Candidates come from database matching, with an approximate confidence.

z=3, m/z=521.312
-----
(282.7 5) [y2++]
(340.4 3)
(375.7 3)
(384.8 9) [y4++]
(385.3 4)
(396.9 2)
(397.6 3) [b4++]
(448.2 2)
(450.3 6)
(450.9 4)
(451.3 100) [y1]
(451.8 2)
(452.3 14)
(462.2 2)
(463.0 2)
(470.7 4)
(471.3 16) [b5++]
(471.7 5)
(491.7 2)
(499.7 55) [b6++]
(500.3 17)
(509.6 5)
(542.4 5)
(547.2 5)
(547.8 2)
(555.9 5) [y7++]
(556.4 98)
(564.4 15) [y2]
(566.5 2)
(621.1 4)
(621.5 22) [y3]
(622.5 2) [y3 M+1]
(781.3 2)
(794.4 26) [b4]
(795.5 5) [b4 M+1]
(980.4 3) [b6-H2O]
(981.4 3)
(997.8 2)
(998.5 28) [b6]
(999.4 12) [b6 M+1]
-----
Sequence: (tmtpro)-FNLDFGLK(tmtpro) (99%)
Modified residues: a TMTpro tag on the N-terminus and a TMTpro tag on K8
Elemental formula: C62[13C]14H118N12[15N]4O18
Theoretical neutral mass: 1560.9161 Da
Intensity explained: 60%
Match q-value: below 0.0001
Protein match: Aminopeptidase N (KY5_7107c, A0A291QL00)
Location: 81-88
Species: Streptomyces formicae
Precursor neutral mass: 1560.914 Da
Order not shown by the fragments: N2-D4

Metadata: The biological material was derived from Streptomyces formicae. Recorded for this sample: material: whole-cell biomass; medium: SFM agar; time: 5 days growth. Proteins were subjected to digestion with trypsin. Instrument: Orbitrap Eclipse, CID. Expect fragment mass errors of up to 0.5 m/z.